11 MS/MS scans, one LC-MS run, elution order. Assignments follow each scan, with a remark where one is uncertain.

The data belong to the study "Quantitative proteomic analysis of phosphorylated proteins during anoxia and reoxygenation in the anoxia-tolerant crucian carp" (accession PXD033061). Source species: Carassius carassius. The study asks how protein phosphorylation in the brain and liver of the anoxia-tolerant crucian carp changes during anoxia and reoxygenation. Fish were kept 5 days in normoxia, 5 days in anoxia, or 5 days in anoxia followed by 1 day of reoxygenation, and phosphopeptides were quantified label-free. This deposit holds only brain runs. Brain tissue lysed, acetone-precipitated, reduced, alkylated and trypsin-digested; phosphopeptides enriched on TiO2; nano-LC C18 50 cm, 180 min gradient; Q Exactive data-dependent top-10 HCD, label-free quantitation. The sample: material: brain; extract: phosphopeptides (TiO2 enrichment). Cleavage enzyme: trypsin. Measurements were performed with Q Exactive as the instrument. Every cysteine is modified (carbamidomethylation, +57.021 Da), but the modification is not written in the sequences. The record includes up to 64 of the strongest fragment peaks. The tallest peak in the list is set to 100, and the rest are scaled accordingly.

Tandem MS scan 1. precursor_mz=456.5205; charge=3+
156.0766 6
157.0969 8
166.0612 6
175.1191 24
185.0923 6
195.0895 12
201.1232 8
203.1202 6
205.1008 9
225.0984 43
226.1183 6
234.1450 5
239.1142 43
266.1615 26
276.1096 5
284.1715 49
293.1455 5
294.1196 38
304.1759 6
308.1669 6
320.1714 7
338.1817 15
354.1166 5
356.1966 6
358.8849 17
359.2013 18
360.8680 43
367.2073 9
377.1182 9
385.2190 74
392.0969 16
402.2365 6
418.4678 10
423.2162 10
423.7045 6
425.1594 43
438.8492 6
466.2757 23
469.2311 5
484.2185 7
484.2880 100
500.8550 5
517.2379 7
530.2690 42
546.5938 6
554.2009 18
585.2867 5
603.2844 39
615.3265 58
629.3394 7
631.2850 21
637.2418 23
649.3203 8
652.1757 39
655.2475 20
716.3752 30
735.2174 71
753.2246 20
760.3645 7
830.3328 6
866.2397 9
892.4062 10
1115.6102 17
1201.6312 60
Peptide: SHS[Phospho]METMVTHK
Confidence in the match: 95%
Assigned peaks: 284.1715 -> y2, 385.2190 -> y3, 484.2880 -> y4, 615.3265 -> y5, 308.1669 -> y5^2, 716.3752 -> y6, 423.2162 -> y7^2, 225.0984 -> b2, 392.0969 -> b3, 652.1757 -> b5, 753.2246 -> b6, 377.1182 -> b6^2, 266.1615 -> y2-H2O, 367.2073 -> y3-H2O, 466.2757 -> y4-H2O, 294.1196 -> b3-H3PO4, 425.1594 -> b4-H3PO4, 554.2009 -> b5-H3PO4, 655.2475 -> b6-H3PO4, 735.2174 -> b6-H2O, 201.1232 -> int(VT), 239.1142 -> int(TH), 320.1714 -> int(VTH-H2O), 338.1817 -> int(VTH)

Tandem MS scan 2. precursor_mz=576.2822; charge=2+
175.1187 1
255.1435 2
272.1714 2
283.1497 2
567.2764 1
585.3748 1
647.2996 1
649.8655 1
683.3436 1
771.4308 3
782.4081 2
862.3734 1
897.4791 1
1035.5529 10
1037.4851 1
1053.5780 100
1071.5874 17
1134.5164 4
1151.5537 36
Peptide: RGS[Phospho]GELTVPR
Confidence in the match: 90%
Assigned peaks: 175.1187 -> y1, 272.1714 -> y2, 585.3748 -> y5, 771.4308 -> y7, 255.1435 -> y2-NH3, 897.4791 -> y9-H3PO4, 283.1497 -> b3-H3PO4, 683.3436 -> b7-H3PO4, 782.4081 -> b8-H3PO4, 862.3734 -> b8-H2O, 567.2764 -> precursor-H2O^2, 1151.5537 -> precursor

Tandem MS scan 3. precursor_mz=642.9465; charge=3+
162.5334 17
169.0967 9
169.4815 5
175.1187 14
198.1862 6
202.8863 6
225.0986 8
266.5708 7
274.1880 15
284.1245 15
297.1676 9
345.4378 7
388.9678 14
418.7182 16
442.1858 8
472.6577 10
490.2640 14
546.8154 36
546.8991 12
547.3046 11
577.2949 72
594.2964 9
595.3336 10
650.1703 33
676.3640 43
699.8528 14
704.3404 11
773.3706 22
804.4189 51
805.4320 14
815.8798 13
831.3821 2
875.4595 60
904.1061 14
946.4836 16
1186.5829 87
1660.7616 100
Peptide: S[Phospho]VDM[Oxidation]DISHAAQVSSEVR
Confidence in the match: 99%
Assigned peaks: 175.1187 -> y1, 274.1880 -> y2, 490.2640 -> y4, 577.2949 -> y5, 676.3640 -> y6, 804.4189 -> y7, 875.4595 -> y8, 699.8528 -> y13^2, 773.3706 -> y14^2, 1660.7616 -> y15, 169.0967 -> b2-H3PO4, 284.1245 -> b3-H3PO4, 442.1858 -> b8-H3PO4^2, 225.0986 -> int(SH)

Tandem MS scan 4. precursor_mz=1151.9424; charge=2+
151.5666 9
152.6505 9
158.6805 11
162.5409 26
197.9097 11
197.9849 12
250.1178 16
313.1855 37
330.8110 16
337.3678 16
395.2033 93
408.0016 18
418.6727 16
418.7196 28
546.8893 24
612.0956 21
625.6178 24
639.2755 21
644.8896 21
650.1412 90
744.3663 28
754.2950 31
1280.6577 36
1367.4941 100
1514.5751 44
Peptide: VVNYSQFNES[Phospho]DDADEDYGR
Confidence in the match: 90%
Assigned peaks: 395.2033 -> y3, 639.2755 -> y5, 754.2950 -> y6, 313.1855 -> b3, 1367.4941 -> y12-H3PO4, 1514.5751 -> y13-H3PO4

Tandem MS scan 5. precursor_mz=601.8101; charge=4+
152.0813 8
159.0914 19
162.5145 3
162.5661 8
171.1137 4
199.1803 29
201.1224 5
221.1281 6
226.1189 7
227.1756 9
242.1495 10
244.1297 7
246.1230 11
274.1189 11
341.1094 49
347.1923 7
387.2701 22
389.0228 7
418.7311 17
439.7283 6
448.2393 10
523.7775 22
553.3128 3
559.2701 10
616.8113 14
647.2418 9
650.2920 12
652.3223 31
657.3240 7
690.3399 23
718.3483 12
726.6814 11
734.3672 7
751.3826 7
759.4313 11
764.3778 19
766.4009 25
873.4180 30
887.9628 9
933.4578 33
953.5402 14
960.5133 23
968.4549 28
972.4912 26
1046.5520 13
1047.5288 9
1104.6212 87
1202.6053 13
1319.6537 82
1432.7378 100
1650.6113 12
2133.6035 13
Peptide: ILDKCNEVISWLDKNQTAEK
Confidence in the match: 99%
Assigned peaks: 347.1923 -> y3, 448.2393 -> y4, 690.3399 -> y6, 933.4578 -> y8, 1046.5520 -> y9, 523.7775 -> y9^2, 616.8113 -> y10^2, 1319.6537 -> y11, 1432.7378 -> y12, 766.4009 -> y13^2, 887.9628 -> y15^2, 726.6814 -> y18^3, 764.3778 -> y19^3, 227.1756 -> b2, 873.4180 -> b7, 972.4912 -> b8, 559.2701 -> y5-NH3, 199.1803 -> a2, 1202.6053 -> precursor^2, 201.1224 -> int(IS), 244.1297 -> int(DK), 246.1230 -> int(SW-CO), 274.1189 -> int(SW), 159.0914 -> imm(W)

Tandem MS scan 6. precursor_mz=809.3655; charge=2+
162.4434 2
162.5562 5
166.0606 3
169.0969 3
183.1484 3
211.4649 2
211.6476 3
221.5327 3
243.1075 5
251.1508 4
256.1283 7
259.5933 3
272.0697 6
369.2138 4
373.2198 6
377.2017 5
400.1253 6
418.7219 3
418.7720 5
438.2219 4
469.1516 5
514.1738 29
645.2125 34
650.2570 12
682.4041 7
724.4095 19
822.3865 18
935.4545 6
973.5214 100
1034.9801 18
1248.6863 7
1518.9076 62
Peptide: [Gln->pyro-Glu]-QCQNMPALESVTEK
Confidence in the match: 90%
Assigned peaks: 377.2017 -> y3, 973.5214 -> y9, 272.0697 -> b2, 400.1253 -> b3, 514.1738 -> b4, 645.2125 -> b5, 169.0969 -> int(PA), 243.1075 -> int(QN)

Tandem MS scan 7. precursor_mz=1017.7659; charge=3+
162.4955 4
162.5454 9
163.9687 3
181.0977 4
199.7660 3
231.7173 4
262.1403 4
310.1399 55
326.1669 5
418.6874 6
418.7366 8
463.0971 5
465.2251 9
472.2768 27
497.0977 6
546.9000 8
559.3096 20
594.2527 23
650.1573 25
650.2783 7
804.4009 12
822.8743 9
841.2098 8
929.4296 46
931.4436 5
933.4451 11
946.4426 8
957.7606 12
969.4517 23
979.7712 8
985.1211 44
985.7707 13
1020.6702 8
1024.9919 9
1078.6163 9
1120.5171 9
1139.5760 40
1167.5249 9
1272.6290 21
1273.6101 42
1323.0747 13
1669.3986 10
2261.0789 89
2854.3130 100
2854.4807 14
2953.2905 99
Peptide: T[Phospho]PEGSAS[Phospho]PVQGQHGATNPELENMSPLDK
Confidence in the match: 75%
Also possible: T[Phospho]PEGS[Phospho]ASPVQGQHGATNPELENMSPLDK (prob. 10%)
Assigned peaks for the first candidate: 262.1403 -> y2, 472.2768 -> y4, 559.3096 -> y5, 804.4009 -> y7, 933.4451 -> y8, 1272.6290 -> y11, 969.4517 -> y18^2, 1273.6101 -> y25-H3PO4^2, 181.0977 -> b2-H3PO4, 310.1399 -> b3-H3PO4, 985.1211 -> precursor-H3PO4^3

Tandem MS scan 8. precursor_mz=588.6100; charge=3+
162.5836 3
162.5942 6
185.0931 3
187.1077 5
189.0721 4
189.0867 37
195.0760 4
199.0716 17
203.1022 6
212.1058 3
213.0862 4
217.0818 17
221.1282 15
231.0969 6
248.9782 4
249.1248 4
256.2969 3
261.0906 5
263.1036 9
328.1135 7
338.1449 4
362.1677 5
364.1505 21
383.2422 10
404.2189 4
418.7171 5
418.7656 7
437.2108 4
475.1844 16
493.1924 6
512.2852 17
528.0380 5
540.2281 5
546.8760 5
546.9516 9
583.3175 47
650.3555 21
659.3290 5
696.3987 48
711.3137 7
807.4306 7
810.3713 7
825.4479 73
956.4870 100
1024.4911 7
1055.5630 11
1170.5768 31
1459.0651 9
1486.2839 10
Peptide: DTETFDVMELAEHVK
Confidence in the match: 99%
Assigned peaks: 383.2422 -> y3, 512.2852 -> y4, 583.3175 -> y5, 696.3987 -> y6, 825.4479 -> y7, 956.4870 -> y8, 1055.5630 -> y9, 1170.5768 -> y10, 659.3290 -> y11^2, 217.0818 -> b2, 807.4306 -> y7-H2O, 404.2189 -> y7-H2O^2, 199.0716 -> b2-H2O, 328.1135 -> b3-H2O, 189.0867 -> a2, 203.1022 -> int(TE-CO), 213.0862 -> int(TE-H2O), 221.1282 -> int(TF-CO), 231.0969 -> int(TE), 249.1248 -> int(TF), 261.0906 -> int(ME), 263.1036 -> int(FD), 338.1449 -> int(AEH), 364.1505 -> int(TFD), 437.2108 -> int(AEHV), 475.1844 -> int(DVME), 493.1924 -> int(ETFD)

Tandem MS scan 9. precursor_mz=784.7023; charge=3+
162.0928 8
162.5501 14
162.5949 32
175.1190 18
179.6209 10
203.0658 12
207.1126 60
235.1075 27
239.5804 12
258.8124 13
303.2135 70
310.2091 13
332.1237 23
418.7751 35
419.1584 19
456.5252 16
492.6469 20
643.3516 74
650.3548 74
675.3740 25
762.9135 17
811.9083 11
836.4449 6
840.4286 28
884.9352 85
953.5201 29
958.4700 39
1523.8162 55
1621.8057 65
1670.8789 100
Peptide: FSDSFFSSPVSLIQS[Phospho]PQDKR
Confidence in the match: 99%
Assigned peaks: 175.1190 -> y1, 303.2135 -> y2, 643.3516 -> y5, 1621.8057 -> y14, 884.9352 -> y15^2, 958.4700 -> y16^2, 235.1075 -> b2, 840.4286 -> y7-H3PO4, 953.5201 -> y8-H3PO4, 675.3740 -> y12-H3PO4^2, 1523.8162 -> y14-H3PO4, 1670.8789 -> y15-H3PO4, 332.1237 -> b3-H2O, 419.1584 -> b4-H2O, 207.1126 -> a2, 203.0658 -> int(SD)

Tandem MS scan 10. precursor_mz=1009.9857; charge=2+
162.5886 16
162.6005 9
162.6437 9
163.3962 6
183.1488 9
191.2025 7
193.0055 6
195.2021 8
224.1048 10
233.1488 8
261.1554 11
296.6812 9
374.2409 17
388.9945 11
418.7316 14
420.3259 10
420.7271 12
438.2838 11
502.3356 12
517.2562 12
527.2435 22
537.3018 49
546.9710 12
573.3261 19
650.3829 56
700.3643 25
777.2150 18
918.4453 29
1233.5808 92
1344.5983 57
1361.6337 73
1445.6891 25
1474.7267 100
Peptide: GTADSILQSDLSMYYLNK
Confidence in the match: 90%
Assigned peaks: 261.1554 -> y2, 374.2409 -> y3, 537.3018 -> y4, 700.3643 -> y5, 918.4453 -> y7, 1233.5808 -> y10, 1361.6337 -> y11, 1474.7267 -> y12, 1344.5983 -> y11-NH3, 527.2435 -> b6-H2O

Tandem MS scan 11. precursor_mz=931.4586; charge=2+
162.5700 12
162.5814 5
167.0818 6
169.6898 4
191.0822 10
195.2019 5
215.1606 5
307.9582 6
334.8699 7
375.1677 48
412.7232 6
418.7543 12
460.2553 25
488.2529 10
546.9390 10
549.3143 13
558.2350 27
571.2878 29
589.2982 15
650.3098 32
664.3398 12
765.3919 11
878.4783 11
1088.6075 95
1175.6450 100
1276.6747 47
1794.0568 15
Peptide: [Gln->pyro-Glu]-QPS[Phospho]PLTSPLLTDAGFVR
Confidence in the match: 99%
Assigned peaks: 549.3143 -> y5, 664.3398 -> y6, 765.3919 -> y7, 878.4783 -> y8, 1088.6075 -> y10, 1175.6450 -> y11, 1276.6747 -> y12, 191.0822 -> b2-H2O, 375.1677 -> b4-H3PO4, 488.2529 -> b5-H3PO4, 589.2982 -> b6-H3PO4